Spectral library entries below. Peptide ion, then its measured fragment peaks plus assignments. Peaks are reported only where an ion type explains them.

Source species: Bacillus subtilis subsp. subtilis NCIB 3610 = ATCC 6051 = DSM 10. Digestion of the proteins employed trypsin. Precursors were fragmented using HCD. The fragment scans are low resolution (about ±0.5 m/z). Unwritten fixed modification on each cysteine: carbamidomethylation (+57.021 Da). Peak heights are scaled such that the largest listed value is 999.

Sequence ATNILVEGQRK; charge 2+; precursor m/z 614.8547
269.09 (459) (b3-H2O)
287.07 (655) (b3)
372.21 (472) (a4)
400.18 (467) (b4)
415.39 (190) (y7²⁺)
488.21 (470) (y4)
489.15 (172) (y4 isotope)
529.03 (185) (y9²⁺)
605.91 (468) (precursor-H2O²⁺)
617.14 (721) (y5)
618.20 (124) (y5 isotope)
716.23 (950) (y6)
717.33 (257) (y6 isotope)
812.42 (174) (y7-NH3)
829.46 (999) (y7)
830.41 (372) (y7 isotope)
942.43 (277) (y8)
1056.73 (219) (y9)
Confidence in the match: almost certain

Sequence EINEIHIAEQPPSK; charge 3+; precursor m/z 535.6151
225.13 (156) (b2-H2O)
331.18 (310) (y3)
339.14 (204) (b3-H2O)
357.19 (186) (b3)
428.18 (999) (y4)
429.20 (327) (y4 isotope)
486.06 (147) (b4)
503.94 (697) (y9²⁺)
539.17 (174) (y5-NH3)
560.77 (247) (y10²⁺)
682.25 (604) (y12²⁺)
756.25 (404) (y7)
757.35 (228) (y7 isotope)
869.33 (290) (y8)
870.34 (183) (y8 isotope)
Confidence in the match: almost certain

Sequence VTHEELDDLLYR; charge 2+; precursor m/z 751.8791
201.14 (149) (b2)
310.21 (101) (a3)
338.16 (373) (y2 or b3)
451.10 (148) (y3)
467.18 (191) (b4)
564.27 (520) (y4)
596.18 (160) (b5)
651.97 (999) (y10²⁺)
679.21 (262) (y5)
702.44 (325) (y11²⁺)
794.30 (289) (y6)
795.34 (96) (y6 isotope)
907.34 (307) (y7)
908.36 (102) (y7 isotope)
939.36 (96) (b8)
1036.43 (557) (y8)
1037.50 (203) (y8 isotope)
1147.44 (105) (b10-H2O or y9-H2O)
1165.54 (779) (y9)
1166.69 (252) (y9 isotope)
Confidence in the match: almost certain

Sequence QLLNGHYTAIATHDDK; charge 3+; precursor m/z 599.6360
214.15 (471) (a2)
224.10 (301) (b2-H2O)
242.22 (381) (b2)
262.14 (380) (y2)
377.16 (582) (y3)
499.80 (267) (b9²⁺)
514.17 (484) (y4)
615.26 (400) (y5)
686.23 (999) (y6)
778.61 (258) (y14²⁺)
799.35 (269) (y7)
835.17 (309) (y15²⁺)
Confidence in the match: almost certain

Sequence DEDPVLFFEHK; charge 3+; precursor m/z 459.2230
217.09 (999) (a2)
245.13 (601) (b2)
266.14 (260) (y2-H2O)
284.17 (530) (y2)
354.21 (208) (y5²⁺)
360.12 (325) (b3)
395.23 (204) (y3-H2O)
413.15 (317) (y3)
457.18 (273) (b4)
508.93 (697) (y8²⁺)
560.19 (465) (y4)
561.19 (200) (y4 isotope)
707.22 (765) (y5)
708.26 (223) (y5 isotope)
820.33 (804) (y6)
821.44 (368) (y6 isotope)
919.46 (150) (y7)
Confidence in the match: almost certain